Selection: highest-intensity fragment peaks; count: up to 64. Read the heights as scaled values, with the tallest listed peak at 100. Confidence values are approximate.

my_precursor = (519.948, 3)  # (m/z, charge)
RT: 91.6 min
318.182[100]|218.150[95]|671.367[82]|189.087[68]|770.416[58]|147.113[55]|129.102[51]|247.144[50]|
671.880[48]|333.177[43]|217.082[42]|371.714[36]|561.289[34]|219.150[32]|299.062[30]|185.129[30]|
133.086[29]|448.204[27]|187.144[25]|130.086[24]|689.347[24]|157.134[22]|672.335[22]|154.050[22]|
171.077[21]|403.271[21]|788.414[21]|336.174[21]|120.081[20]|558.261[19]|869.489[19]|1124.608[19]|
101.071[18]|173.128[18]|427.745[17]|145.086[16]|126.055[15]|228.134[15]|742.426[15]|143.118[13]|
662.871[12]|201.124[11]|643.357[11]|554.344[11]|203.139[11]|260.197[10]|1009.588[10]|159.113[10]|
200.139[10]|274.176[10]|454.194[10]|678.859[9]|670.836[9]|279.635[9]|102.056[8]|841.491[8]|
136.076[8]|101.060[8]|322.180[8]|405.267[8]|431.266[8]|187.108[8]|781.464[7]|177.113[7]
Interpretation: SENARLVVQIDN(deam)AK (0.99)
Intensity explained: 45%; Backbone bonds with an ion: 10 of 13
Matched peaks: y1 = 147.113, y2 = 218.150, y3 = 333.177, y4 = 448.204, y5 = 561.289, y6 = 689.347, y7 = 788.414, b2 = 217.082, b5 = 558.261, b5^2+ = 279.635, b6^2+ = 336.174, b7 = 770.416, b8 = 869.489, y1-H2O = 129.102, y1-NH3 = 130.086, y2-H2O = 200.139, y2-NH3 = 201.124, y12-NH3^2+ = 662.871, a2 = 189.087, a7 = 742.426, a8 = 841.491, VQ internal = 228.134, imm Q = 101.071, imm E = 102.056

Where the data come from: Source species: Homo sapiens. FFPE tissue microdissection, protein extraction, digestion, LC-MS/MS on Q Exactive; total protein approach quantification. Recorded for this sample: material: colorectal tissue, microdissected cells (FFPE); clinical group: cancer. Protein cleavage by trypsin. Precursor fragmentation: HCD.